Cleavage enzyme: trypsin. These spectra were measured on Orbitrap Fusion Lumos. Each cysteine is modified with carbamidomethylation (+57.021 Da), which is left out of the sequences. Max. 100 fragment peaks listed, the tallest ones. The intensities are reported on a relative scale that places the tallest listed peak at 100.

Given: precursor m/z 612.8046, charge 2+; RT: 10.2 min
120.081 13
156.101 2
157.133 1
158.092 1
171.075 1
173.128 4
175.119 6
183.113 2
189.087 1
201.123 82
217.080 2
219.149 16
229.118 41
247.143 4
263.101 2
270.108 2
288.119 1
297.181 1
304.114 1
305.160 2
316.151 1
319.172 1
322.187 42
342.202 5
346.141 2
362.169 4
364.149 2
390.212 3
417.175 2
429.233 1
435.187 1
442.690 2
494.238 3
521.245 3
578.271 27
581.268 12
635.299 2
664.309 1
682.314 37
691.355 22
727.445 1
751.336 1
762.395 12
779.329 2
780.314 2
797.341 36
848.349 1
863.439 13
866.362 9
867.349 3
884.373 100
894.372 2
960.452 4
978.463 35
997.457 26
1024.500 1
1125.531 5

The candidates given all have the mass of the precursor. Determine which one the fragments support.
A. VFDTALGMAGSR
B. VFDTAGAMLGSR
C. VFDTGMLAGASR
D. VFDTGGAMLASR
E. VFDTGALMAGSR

A, which is VFDTALGMAGSR.

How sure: 99%
Marked peaks: {"y1": 175.12, "y3": 319.17, "y4": 390.21, "y5": 521.25, "y6": 578.27, "y7": 691.36, "y8": 762.40, "y9": 863.44, "y10": 978.46, "y11": 1125.53, "b2": 247.14, "b3": 362.17, "y1-NH3": 158.09, "y10-H2O": 960.45, "a2": 219.15, "int DTA-H2O": 270.11, "int DTA": 288.12, "int FDT-H2O": 346.14, "int FDT": 364.15, "int FDTA": 435.19, "immonium F": 120.08}